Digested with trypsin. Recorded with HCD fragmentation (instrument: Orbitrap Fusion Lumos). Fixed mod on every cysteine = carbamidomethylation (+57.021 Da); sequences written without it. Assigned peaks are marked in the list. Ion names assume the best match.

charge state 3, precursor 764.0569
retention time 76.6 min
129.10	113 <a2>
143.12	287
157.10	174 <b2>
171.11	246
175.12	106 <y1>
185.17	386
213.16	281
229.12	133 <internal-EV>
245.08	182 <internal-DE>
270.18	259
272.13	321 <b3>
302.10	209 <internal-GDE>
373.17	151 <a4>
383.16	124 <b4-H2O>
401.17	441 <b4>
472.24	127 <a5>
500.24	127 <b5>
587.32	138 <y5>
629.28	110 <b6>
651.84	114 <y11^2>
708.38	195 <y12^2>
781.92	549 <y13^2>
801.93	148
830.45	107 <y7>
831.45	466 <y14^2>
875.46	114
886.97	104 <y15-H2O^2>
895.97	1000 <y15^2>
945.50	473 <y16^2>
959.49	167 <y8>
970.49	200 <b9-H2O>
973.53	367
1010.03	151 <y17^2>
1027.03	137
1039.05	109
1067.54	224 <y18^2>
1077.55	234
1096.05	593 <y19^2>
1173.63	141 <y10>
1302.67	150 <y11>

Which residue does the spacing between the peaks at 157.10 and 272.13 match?
Difference 115.03, in line with aspartate (D) (residue mass 115.03).

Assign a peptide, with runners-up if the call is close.
VGDEVEVFIETLEDKNGQLR
Confidence in the match: 0.99

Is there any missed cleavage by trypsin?
1, C-terminal to K15.

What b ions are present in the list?
b2, b3, b4, b5 and b6.

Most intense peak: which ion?
Identity of m/z 895.97: y15^2 - the last 15 residues (EVFIETLEDKNGQLR), charge 2+.